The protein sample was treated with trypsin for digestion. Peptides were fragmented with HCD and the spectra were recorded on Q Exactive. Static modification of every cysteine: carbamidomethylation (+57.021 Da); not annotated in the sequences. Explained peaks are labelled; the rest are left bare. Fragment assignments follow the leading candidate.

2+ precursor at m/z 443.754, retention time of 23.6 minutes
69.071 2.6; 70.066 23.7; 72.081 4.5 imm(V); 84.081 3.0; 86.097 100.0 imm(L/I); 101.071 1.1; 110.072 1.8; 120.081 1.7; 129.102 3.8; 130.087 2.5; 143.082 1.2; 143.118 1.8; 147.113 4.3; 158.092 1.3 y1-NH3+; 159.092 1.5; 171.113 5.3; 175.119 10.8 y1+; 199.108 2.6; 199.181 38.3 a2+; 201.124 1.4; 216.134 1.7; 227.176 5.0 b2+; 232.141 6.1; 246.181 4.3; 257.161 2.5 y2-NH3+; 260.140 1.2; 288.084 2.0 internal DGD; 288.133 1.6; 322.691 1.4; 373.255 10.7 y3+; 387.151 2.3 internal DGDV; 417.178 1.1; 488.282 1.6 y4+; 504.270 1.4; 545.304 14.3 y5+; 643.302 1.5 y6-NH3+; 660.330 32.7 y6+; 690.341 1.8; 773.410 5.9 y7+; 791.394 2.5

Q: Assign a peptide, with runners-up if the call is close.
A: IIDGDVVR (confidence 0.99)

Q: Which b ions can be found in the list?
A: b2.

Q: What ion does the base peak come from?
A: m/z 86.097: imm(L/I), the immonium ion of leucine or isoleucine.

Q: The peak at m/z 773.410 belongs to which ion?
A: m/z: 773.410 | Ion: y7+ | Description: the last 7 residues (IDGDVVR), charge 1+